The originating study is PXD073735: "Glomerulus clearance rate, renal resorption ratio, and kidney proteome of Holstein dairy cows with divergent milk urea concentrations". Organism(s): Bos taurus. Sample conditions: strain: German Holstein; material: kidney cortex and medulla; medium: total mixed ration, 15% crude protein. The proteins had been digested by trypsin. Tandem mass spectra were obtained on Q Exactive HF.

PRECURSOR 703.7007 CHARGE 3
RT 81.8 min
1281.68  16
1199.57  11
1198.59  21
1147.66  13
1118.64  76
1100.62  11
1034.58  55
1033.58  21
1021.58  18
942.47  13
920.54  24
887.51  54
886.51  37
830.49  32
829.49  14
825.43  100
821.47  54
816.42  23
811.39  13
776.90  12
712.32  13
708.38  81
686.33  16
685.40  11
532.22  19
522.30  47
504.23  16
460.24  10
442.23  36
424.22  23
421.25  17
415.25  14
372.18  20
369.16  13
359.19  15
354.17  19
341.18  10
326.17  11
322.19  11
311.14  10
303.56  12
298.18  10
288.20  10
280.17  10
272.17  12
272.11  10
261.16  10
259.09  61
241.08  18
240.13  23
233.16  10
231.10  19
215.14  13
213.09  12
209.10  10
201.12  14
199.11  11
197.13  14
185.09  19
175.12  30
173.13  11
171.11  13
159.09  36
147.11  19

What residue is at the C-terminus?
R, arginine.

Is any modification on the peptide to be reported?
Yes, propionamide on C8.

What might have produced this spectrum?
* GSLTTPPC(pam)YPTVLWTVFR	0.99

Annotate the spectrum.
| m/z | ion |
|---|---|
| 175.12 | y1 |
| 322.19 | y2 |
| 421.25 | y3 |
| 522.30 | y4 |
| 708.38 | y5 |
| 821.47 | y6 |
| 920.54 | y7 |
| 1021.58 | y8 |
| 1118.64 | y9 |
| 1281.68 | y10 |
| 776.90 | y12^2+ |
| 825.43 | y13^2+ |
| 359.19 | b4 |
| 460.24 | b5 |
| 1100.62 | y9-H2O |
| 816.42 | y13-H2O^2+ |
| 240.13 | b3-H2O |
| 341.18 | b4-H2O |
| 442.23 | b5-H2O |
| 171.11 | int TP-CO |
| 173.13 | int SL-CO |
| 197.13 | int LT-H2O |
| 199.11 | int TP |
| 201.12 | int SL |
| 215.14 | int LT |
| 272.11 | int PC(pam) |
| 280.17 | int PTV-H2O |
| 298.18 | int PTV |
| 369.16 | int PPC(pam) |
| 532.22 | int PPC(pam)Y |
| 159.09 | imm(W) |

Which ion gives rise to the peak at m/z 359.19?
Peak m/z 359.19 -> b4: the first 4 residues (GSLT), charge 1+.